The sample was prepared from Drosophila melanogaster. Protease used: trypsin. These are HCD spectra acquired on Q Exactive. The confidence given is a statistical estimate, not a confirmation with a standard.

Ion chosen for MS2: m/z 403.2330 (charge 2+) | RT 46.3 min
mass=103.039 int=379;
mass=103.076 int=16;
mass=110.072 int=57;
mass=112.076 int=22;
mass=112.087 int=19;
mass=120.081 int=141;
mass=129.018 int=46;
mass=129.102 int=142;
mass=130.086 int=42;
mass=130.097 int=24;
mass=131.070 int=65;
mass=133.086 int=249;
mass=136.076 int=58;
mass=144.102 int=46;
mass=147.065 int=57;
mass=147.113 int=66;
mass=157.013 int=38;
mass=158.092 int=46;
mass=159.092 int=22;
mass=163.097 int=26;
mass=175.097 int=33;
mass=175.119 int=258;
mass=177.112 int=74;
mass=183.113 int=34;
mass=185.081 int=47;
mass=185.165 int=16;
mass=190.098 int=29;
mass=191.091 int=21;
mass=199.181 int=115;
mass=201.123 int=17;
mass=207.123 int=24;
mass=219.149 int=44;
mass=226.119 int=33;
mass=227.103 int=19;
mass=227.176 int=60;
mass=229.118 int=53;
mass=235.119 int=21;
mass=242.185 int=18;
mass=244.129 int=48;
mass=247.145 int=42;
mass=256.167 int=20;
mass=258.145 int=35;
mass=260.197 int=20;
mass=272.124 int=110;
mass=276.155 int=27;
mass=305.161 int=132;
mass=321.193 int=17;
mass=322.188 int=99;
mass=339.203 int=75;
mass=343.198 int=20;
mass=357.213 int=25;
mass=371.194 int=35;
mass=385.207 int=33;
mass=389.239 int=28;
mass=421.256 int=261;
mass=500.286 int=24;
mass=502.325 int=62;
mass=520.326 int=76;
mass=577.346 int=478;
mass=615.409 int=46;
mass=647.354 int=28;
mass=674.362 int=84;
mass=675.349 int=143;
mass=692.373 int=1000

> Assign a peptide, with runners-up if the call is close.
1. LN(deam)GVVFR (confidence 0.99)

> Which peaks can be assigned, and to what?
112.087  Imm-R-17
120.081  Imm-F
158.092  y1-17
175.119  y1
201.123  a2
219.149  int(VF-28)
229.118  b2
247.145  int(VF)
256.167  int(GVV)
258.145  a3
272.124  int(N(deam)GV)
305.161  y2-17
322.188  y2
357.213  a4
371.194  int(N(deam)GVV)
385.207  b4
421.256  y3
520.326  y4
577.346  y5
675.349  y6-17
692.373  y6

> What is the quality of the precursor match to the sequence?
Since the calculated m/z is 403.2320, the error works out to +2.6 ppm.

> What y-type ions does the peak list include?
y1, y2, y3, y4, y5 and y6.

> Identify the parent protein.
Probable 26S proteasome non-ATPase regulatory subunit 3 (Rpn3, P25161), residues 71 to 77 (other genes whose proteins hold it: 1).